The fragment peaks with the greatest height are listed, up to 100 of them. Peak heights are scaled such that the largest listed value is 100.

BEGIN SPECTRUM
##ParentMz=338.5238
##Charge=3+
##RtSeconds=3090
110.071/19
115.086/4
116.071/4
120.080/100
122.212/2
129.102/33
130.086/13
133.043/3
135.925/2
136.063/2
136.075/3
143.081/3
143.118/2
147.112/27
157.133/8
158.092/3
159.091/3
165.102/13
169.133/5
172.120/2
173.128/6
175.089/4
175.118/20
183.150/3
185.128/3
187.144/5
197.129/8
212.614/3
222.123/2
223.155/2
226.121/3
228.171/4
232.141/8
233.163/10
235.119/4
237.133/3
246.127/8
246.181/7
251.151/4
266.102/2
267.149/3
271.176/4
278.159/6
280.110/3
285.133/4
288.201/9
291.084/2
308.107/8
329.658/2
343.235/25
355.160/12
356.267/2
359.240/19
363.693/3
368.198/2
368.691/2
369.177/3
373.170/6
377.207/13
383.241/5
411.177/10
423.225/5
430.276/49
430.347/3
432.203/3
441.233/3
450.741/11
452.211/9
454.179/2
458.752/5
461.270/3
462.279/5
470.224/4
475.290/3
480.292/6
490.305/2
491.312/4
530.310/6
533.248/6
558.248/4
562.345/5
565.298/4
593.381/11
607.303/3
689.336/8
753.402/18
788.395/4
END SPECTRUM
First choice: LFC[Carbamidomethyl]LHPVK
How sure: 0.99
Close rivals: none close
Elemental formula: C48H76N12O10S
Explained intensity: 47%
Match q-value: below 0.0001
Observed mass: 1012.550 Da
Fragment ions:
110.071	immonium H
120.080	immonium F
129.102	y(1)-H2O
130.086	y(1)-NH3
133.043	immonium C(cam)
147.112	y(1)
172.120	y(3)^2
228.171	y(2)-H2O
233.163	a(2)
246.181	y(2)
343.235	y(3)
368.691	y(6)-NH3^2
377.207	y(6)^2
411.177	int C[Carbamidomethyl]LH
450.741	y(7)^2
462.279	y(4)-H2O
480.292	y(4)
558.248	int FC[Carbamidomethyl]LH
593.381	y(5)
753.402	y(6)

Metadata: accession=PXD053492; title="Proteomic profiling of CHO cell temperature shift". Organism of origin: Cricetulus griseus. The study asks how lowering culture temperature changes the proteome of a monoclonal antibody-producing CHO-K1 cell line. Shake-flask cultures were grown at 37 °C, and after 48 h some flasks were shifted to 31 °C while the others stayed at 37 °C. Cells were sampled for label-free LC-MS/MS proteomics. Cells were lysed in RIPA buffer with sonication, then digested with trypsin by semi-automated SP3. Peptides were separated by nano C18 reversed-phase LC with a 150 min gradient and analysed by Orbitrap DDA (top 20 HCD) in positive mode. Enzyme: trypsin. Spectra from Orbitrap Eclipse, fragmentation method HCD.